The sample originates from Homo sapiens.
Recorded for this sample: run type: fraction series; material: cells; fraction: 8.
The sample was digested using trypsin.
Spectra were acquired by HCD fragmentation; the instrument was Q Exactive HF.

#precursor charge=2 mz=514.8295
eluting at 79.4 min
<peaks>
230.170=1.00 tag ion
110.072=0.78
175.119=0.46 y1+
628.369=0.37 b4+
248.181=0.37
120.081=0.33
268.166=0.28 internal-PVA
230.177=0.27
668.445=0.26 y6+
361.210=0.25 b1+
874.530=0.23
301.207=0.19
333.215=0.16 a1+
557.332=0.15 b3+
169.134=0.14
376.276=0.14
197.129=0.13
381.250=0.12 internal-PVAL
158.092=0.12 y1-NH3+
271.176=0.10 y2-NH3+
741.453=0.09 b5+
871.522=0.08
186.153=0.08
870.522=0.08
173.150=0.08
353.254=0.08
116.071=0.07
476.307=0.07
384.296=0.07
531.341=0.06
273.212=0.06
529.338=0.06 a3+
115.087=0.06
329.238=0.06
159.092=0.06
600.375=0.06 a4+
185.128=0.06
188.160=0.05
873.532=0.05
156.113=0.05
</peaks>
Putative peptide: [TMT6plex]-MPVALLR
Conf.: 0.98
Close rivals: none close
Mods: a TMT 6/10/11-plex tag on the N-terminus; Chemical formula: C44[13C]4H86N11[15N]O10S; Theoretical neutral mass: 1027.6415 Da; Precursor error: +2.9 ppm; Share of listed intensity explained: 48%; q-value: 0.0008; Source protein: Anaphase-promoting complex subunit 2 (ANAPC2, Q9UJX6); Taxon: Homo sapiens; Neutral mass: 1027.644 Da; Residues whose order the peaks leave open: P2-V3